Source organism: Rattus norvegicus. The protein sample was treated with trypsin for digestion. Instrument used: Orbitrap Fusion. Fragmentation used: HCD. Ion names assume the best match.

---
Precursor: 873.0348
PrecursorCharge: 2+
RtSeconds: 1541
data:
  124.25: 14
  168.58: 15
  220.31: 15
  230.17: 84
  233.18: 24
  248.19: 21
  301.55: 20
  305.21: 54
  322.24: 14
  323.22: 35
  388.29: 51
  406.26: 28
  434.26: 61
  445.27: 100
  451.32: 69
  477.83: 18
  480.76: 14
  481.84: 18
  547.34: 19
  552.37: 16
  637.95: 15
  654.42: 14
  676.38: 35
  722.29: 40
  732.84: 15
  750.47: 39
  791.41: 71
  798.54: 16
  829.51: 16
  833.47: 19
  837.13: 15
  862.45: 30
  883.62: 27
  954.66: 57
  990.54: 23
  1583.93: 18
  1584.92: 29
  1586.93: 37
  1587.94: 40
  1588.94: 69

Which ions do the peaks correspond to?
m/z 451.32: y(1) +K[TMTpro]
m/z 883.62: y(2) +K[TMTpro]
m/z 954.66: y(3) +A
m/z 434.26: b(1) +[TMTpro]-E
m/z 547.34: b(2) +L
m/z 676.38: b(3) +E
m/z 791.41: b(4) +D
m/z 862.45: b(5) +A
m/z 406.26: a(1)
m/z 305.21: tag ion

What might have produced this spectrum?
[TMTpro]-ELEDAK[TMTpro]K[TMTpro], 98%

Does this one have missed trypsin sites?
Missed cleavages: 1; C-terminal to K6.

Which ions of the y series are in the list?
y1, y2 and y3.